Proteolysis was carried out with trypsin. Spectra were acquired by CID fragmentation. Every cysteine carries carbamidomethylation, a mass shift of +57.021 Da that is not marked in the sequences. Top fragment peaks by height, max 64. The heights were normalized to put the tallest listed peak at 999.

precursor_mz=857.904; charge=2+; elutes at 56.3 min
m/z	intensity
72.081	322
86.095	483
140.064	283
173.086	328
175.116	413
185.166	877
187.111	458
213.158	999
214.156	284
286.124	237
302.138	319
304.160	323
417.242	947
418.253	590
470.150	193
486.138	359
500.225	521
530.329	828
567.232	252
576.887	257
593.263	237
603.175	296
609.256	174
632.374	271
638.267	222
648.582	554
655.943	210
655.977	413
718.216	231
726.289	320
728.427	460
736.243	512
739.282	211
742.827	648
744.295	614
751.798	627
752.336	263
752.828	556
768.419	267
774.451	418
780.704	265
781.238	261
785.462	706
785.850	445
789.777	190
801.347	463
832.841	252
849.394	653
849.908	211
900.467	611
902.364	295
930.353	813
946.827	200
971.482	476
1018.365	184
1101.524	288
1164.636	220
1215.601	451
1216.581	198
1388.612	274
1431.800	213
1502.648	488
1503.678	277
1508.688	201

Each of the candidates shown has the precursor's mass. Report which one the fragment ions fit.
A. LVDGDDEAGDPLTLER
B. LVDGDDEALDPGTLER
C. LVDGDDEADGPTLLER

C

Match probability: 0.99
Matched peaks:
175.116	y1
304.160	y2
417.242	y3
530.329	y4
728.427	y6
785.462	y7
900.467	y8
1215.601	y11
1502.648	y14
801.347	y15 2+
213.158	b2
500.225	b5
744.295	b7
930.353	b9
768.419	y7-NH3
742.827	y14-H2O 2+
726.289	b7-H2O
185.166	a2
902.364	a9
849.394	p-NH3 2+
72.081	imm. V
86.095	imm. L/I